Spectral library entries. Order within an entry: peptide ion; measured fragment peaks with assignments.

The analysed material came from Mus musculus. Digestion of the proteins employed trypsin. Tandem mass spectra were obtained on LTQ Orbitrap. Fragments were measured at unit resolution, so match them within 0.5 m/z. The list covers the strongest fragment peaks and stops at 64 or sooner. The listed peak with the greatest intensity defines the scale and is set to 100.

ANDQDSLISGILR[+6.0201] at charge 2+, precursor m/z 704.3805
(294.32,20) (y2)
(407.48,7) (y3)
(464.31,39) (y4)
(465.49,8) (y4 iso1)
(488.43,5)
(527.23,6) (b5-NH3)
(544.33,20) (b5)
(545.39,5) (b5 iso1)
(551.47,89) (y5)
(552.58,23) (y5 iso1)
(554.71,7)
(612.21,9) (y11^2)
(613.66,8)
(630.47,5)
(652.47,7)
(664.53,41) (y6)
(665.55,14) (y6 iso1)
(682.91,5)
(686.84,18)
(687.58,8)
(692.40,8)
(695.29,29) (precursor-H2O^2)
(696.04,30)
(697.17,11)
(709.27,8)
(710.41,5)
(727.25,12)
(728.38,7)
(738.47,5)
(739.53,5)
(744.49,9) (b7)
(777.63,10) (y7)
(778.58,7)
(821.41,5)
(823.54,9)
(840.34,26)
(841.50,14)
(857.39,19) (b8)
(858.36,7) (b8 iso1)
(864.70,20) (y8)
(865.72,7) (y8 iso1)
(868.51,7)
(884.94,16)
(926.34,7)
(927.24,7)
(940.53,8)
(944.51,9) (b9)
(945.48,7)
(949.51,100)
(962.68,6) (y9-NH3)
(979.70,18) (y9)
(980.72,9) (y9 iso1)
(998.49,5)
(1096.68,6) (b11-H2O)
(1107.92,5)
(1112.73,12)
(1113.71,11)
(1114.52,17) (b11)
(1115.64,7) (b11 iso1)
(1210.64,6) (b12-NH3)
(1222.89,12) (y11)
(1223.94,13)
(1227.57,6) (b12)
(1228.69,8)
Match probability: 99%

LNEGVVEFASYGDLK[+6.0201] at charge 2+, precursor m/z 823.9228
(300.22,7)
(381.25,6) (y3)
(397.19,5) (b4-NH3)
(413.23,5)
(438.10,6)
(468.33,7)
(496.24,8) (b5-NH3)
(506.96,8)
(513.26,7) (b5)
(567.51,6)
(595.29,14) (b6-NH3)
(600.99,9)
(612.38,8) (b6)
(638.02,7)
(656.48,11)
(688.39,42) (y6)
(724.03,9)
(724.63,6)
(738.40,6)
(741.28,8)
(755.32,9)
(756.54,7)
(759.57,26) (y7)
(769.74,4)
(779.84,5)
(780.59,6)
(800.85,4)
(801.89,5)
(802.50,20)
(805.76,10)
(806.59,18)
(814.91,13) (precursor-H2O^2)
(815.53,11)
(843.51,4)
(871.50,11) (b8-NH3)
(888.55,5)
(891.53,30)
(892.53,14)
(906.54,39) (y8)
(941.45,5) (b9-H2O)
(942.46,13) (b9-NH3)
(947.83,4)
(959.56,5) (b9)
(991.59,7)
(1006.34,10)
(1007.48,5)
(1017.72,6) (y9-H2O)
(1035.03,19)
(1035.68,51) (y9)
(1046.58,5) (b10)
(1120.48,26)
(1121.57,16)
(1134.53,100) (y10)
(1233.74,21) (y11)
(1234.62,6) (y11 iso1)
(1248.48,5)
(1266.40,10)
(1290.67,14) (y12)
(1346.66,11)
(1347.67,7)
(1381.75,4) (b13)
(1419.90,12) (y13)
(1477.82,4) (b14-NH3)
(1494.87,7) (b14)
Match probability: 99%